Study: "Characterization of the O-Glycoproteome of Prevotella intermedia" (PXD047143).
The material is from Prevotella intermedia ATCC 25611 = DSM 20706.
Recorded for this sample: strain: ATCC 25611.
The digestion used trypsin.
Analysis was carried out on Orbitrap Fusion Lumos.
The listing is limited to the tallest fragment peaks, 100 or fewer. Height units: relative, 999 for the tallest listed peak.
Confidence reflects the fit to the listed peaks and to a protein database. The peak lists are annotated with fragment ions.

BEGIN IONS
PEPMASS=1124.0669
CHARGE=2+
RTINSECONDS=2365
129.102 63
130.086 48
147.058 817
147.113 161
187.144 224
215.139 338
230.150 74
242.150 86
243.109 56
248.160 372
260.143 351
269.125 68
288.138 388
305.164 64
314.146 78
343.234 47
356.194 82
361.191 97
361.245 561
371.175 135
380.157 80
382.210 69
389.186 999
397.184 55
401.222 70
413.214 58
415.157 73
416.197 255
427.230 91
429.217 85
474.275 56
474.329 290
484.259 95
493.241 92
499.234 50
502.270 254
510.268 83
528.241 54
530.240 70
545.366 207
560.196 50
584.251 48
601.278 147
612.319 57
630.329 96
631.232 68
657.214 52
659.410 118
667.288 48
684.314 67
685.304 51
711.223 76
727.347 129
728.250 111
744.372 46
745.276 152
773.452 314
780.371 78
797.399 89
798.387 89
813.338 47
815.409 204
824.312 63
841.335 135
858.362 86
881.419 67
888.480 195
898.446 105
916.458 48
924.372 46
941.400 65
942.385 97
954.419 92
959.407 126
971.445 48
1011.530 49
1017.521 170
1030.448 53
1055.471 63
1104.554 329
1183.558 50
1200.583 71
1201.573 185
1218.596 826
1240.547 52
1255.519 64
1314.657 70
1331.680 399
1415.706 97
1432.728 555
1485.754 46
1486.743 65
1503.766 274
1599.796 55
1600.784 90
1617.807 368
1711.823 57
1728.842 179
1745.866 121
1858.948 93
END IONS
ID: none found